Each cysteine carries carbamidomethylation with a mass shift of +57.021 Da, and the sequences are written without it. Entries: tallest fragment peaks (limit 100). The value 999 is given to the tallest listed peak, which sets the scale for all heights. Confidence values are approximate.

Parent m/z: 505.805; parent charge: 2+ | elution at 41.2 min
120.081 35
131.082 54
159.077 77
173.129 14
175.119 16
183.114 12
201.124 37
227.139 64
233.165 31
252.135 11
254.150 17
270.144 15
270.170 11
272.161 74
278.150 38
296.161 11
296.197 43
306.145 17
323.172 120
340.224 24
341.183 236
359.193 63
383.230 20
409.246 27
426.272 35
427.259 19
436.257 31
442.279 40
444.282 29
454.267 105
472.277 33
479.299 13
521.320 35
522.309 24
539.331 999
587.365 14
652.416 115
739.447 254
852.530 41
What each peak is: 175.119 (y1 +R); 442.279 (y4 +PGL); 539.331 (y5 +P); 270.170 (y5(2+)); 652.416 (y6 +L); 739.447 (y7 +S); 852.530 (y8 +L); 159.077 (b2 +SA); 272.161 (b3 +L); 359.193 (b4 +S); 472.277 (b5 +L); 522.309 (y5-NH3); 254.150 (b3-H2O); 341.183 (b4-H2O); 454.267 (b5-H2O); 131.082 (a2); 444.282 (a5); 173.129 (int LS-CO); 183.114 (int LS-H2O); 201.124 (int LS); 252.135 (int PPG)
Sequences that fit:
1) SALSLPPGLR - high
Modifications: none | Bond coverage: 6 of 9

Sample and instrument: The origin of the sample is Homo sapiens. Enzyme: trypsin. Fragmented by HCD.